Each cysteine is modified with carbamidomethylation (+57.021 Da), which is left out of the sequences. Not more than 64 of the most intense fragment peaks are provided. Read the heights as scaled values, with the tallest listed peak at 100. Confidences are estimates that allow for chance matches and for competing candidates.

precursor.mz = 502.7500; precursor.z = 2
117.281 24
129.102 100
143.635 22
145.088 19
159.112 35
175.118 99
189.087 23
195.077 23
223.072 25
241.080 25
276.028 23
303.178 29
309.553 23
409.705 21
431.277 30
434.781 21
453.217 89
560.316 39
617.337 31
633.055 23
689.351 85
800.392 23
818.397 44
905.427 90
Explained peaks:
175.118: y1
303.178: y2
431.277: y3
560.316: y4
689.351: y5
818.397: y6
409.705: y6²⁺
905.427: y7
453.217: y7²⁺
800.392: y6-H2O
159.112: a2
Assignment: VSEEEKQR (good, 90%)
Formula: C40H69N13O17 | Explained intensity: 60% | Bond coverage: 7 of 7 | Precursor neutral mass: 1003.485 Da | Order not shown by the fragments: none

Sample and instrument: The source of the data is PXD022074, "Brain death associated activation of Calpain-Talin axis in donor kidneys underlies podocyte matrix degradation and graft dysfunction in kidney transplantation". Sample species: Homo sapiens. Sample conditions: run type: fraction series; material: kidney cortex biopsy, pooled; fraction: gel slice 13. Proteolytic enzyme: trypsin. Acquisition was done on Q Exactive HF.